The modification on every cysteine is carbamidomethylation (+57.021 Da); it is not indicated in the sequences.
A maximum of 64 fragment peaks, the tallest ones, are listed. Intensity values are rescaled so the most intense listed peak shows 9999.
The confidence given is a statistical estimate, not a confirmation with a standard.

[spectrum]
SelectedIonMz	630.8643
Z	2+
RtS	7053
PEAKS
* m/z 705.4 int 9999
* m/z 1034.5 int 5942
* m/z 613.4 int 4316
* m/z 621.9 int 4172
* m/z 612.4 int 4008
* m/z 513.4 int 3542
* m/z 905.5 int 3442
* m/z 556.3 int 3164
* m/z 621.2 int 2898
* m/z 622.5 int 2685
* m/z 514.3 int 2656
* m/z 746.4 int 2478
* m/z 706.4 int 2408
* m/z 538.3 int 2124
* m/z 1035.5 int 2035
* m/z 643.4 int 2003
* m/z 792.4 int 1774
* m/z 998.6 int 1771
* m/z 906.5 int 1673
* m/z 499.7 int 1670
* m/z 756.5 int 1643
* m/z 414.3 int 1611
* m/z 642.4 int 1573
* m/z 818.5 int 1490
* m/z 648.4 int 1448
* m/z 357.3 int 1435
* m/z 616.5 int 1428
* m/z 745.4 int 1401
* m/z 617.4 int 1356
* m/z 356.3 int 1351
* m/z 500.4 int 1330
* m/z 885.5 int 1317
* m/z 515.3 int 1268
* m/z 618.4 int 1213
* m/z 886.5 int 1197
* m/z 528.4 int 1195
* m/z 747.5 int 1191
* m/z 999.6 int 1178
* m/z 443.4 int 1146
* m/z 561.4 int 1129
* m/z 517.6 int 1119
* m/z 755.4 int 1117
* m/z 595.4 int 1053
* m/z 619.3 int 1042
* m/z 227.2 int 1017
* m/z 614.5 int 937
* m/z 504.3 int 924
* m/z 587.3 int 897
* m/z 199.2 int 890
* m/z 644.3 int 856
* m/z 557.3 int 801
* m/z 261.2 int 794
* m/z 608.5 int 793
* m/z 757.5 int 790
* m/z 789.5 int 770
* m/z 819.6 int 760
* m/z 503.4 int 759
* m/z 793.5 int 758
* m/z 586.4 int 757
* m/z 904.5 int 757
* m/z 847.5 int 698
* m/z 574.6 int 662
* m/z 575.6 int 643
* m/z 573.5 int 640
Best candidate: LLESLGSFGPLK [near certain, 99%]
Mods: none
Formula: C59H97N13O17
Calculated monoisotopic mass: 1259.7125 Da
Error: +1.2 ppm
Bonds covered: 9 of 11
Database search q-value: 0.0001
Peak labels: y7 (705.4); y10 (1034.5); b6 (613.4); precursor-H2O^2+ (621.9); y9 (905.5); b5 (556.3); y7 isotope (706.4); b5-H2O (538.3); y10 isotope (1035.5); y9 isotope (906.5); y4 (414.3); y8 (818.5); y6 (648.4); y3 (357.3); b3 (356.3); a5 (528.4); b4 (443.4); y5 (561.4); b6-H2O (595.4); b2 (227.2); b6 isotope (614.5); a2 (199.2); b5 isotope (557.3); b9 (904.5); b8 (847.5); y11^2+ (574.6)

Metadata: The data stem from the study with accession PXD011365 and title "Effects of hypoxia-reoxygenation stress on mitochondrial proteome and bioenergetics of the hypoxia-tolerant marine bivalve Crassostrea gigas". The biological source of the sample is Magallana gigas. Sample conditions: material: gill mitochondria; extract: phosphoprotein-enriched mitochondrial proteins. Peptides were produced with trypsin as the protease. Peptides were fragmented with CID. The fragment scans are low resolution (about ±0.5 m/z).